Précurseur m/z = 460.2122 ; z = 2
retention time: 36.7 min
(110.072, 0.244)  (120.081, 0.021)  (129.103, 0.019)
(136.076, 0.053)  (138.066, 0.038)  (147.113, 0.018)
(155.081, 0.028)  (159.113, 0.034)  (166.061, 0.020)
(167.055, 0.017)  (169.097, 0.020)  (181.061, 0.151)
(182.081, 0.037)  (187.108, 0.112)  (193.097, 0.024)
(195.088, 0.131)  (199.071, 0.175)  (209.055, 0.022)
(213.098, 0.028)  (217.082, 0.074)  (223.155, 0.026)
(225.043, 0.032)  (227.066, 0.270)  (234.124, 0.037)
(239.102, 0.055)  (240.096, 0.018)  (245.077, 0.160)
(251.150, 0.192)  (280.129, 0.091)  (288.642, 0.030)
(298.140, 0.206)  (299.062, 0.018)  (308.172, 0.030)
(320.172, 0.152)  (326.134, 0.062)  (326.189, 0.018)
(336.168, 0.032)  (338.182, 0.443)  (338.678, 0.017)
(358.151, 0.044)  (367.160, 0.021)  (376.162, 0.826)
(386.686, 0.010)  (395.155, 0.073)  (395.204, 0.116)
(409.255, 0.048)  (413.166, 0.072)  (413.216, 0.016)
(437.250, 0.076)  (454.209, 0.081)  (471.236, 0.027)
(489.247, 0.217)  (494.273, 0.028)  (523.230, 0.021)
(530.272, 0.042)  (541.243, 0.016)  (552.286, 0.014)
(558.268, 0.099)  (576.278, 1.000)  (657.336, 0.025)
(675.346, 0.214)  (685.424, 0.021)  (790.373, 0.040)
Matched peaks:
* 182.081 = y1 +Y
* 239.102 = y2 +G
* 376.162 = y3 +H
* 489.247 = y4 +L
* 576.278 = y5 +S
* 288.642 = y5²⁺
* 675.346 = y6 +V
* 790.373 = y7 +D
* 245.077 = b2 +ED
* 358.151 = y3-H2O
* 471.236 = y4-H2O
* 558.268 = y5-H2O
* 657.336 = y6-H2O
* 386.686 = y7-H2O²⁺
* 227.066 = b2-H2O
* 326.134 = b3-H2O
* 413.166 = b4-H2O
* 217.082 = a2
* 159.113 = internal VS-CO
* 169.097 = internal VS-H2O
* 187.108 = internal VS
* 195.088 = internal HG
* 223.155 = internal LH-CO
* 251.150 = internal LH
* 308.172 = internal LHG
* 320.172 = internal SLH-H2O
* 338.182 = internal SLH
* 395.204 = internal SLHG
* 437.250 = internal VSLH
* 110.072 = H immonium
* 136.076 = Y immonium
Interpretation: EDVSLHGY, probability 99%
Modifications: none; Chemical formula: C40H58N10O15; Precursor error: +1.7 ppm; Intensity explained: 78%; Backbone bonds with an ion: 7 of 7; Species: Homo sapiens; Order taken from the database: none

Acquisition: The analysed material came from Homo sapiens. Fragment ions were generated by HCD.